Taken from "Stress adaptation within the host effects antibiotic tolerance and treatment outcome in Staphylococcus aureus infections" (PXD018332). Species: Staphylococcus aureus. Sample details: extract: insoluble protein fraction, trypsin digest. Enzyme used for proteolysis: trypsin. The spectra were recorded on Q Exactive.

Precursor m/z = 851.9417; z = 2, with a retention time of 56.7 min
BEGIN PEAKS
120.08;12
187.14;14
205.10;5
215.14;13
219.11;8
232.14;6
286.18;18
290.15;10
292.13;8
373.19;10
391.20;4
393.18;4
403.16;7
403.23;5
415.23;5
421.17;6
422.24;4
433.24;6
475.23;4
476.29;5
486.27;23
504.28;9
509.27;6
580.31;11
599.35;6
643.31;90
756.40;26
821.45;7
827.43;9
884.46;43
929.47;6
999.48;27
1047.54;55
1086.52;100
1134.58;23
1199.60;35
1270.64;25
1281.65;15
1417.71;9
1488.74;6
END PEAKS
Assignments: 120.08 (F immonium), 187.14 (a2), 215.14 (b2), 219.11 (int AF), 232.14 (y2), 286.18 (b3), 290.15 (int AFA), 403.23 (int IAFA), 415.23 (b4-H2O), 433.24 (b4), 475.23 (y4), 476.29 (a5), 486.27 (b5-H2O), 504.28 (b5), 599.35 (b6-H2O), 643.31 (y6), 756.40 (y7), 827.43 (y8), 884.46 (y9), 929.47 (b10-H2O), 999.48 (y10), 1086.52 (y11), 1199.60 (y12), 1270.64 (y13), 1417.71 (y14), 1488.74 (y15)
First choice: TIAFAISDGALPANEGR 99%
Precursor mass error: +0.1 ppm
Matched intensity: 76%
Cleavages seen: 12 of 16
Source protein: Alanine--tRNA ligase (alaS, P67010)
Location: 284-300
Taxon: Staphylococcus aureus
Precursor neutral mass: 1701.869 Da
Order not shown by the fragments: T1-I2, P12-A13, N14-E15, G16-R17